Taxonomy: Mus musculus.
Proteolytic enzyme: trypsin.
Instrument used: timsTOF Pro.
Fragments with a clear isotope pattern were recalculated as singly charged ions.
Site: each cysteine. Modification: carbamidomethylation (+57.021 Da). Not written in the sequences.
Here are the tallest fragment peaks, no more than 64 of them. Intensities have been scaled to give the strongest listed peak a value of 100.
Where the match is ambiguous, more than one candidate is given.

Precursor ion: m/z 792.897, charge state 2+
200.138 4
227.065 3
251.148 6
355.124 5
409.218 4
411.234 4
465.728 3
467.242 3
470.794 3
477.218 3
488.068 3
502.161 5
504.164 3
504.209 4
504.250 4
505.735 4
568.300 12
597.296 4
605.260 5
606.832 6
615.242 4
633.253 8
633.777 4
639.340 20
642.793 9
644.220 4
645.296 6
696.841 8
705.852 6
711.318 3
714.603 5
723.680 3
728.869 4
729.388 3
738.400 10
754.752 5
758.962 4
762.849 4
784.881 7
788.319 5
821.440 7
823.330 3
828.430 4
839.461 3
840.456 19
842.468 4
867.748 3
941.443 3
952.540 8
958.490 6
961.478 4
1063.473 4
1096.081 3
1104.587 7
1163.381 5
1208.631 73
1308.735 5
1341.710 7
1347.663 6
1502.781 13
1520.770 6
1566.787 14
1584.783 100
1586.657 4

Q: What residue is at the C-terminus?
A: Lysine (K)

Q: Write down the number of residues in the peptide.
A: 13 amino acid residues.

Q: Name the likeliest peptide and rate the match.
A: ENEM(ox)LITVAHFHK
Probability: 99%

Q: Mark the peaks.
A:
  227.065 b2-NH3
  355.124 b3-H2O
  409.218 int. TVAH
  502.161 b4-H2O
  568.300 y4
  605.260 a5
  606.832 y10++
  615.242 b5-H2O
  633.253 b5
  639.340 y5
  642.793 b11-NH3++
  711.318 b12-NH3++
  738.400 y6
  821.440 y7-H2O
  839.461 y7
  952.540 y8
  1341.710 y11
  1584.783 p

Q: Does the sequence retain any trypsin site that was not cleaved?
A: Zero.

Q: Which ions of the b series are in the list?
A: b5.

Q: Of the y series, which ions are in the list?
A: y4, y5, y6, y7, y8, y10 and y11.